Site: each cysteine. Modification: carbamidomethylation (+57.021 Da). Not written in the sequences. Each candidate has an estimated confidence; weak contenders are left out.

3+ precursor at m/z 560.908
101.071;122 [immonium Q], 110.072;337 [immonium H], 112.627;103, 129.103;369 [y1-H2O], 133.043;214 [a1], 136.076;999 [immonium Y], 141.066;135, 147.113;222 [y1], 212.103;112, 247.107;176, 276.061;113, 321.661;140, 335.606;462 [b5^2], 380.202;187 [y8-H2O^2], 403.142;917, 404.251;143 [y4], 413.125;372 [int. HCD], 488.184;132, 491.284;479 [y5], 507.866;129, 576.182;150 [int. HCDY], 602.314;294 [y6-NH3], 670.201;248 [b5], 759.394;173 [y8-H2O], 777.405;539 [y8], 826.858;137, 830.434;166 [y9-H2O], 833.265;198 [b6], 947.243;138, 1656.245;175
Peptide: CPHCDYAGTQSGSLK, probability 0.90
Elemental formula: C68H105N21O25S2; Calculated monoisotopic mass: 1679.7032 Da; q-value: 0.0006; Stretches of unproven order: C1-D5, G8-Q10, G12-L14

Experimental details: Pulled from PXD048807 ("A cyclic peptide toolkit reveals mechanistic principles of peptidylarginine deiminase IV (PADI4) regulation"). The sample material stems from Mus musculus. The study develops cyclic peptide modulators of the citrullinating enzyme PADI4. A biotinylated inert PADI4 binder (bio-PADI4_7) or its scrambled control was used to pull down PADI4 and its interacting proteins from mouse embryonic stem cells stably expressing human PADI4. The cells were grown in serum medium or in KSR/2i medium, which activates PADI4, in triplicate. Sample conditions: strain: E14 mouse embryonic stem cells; material: cell lysate; genotype: stable expression of human PADI4; extract: cyclic peptide pull-down. Proteolytic enzyme: trypsin. Which instrument and fragmentation? Q Exactive and HCD.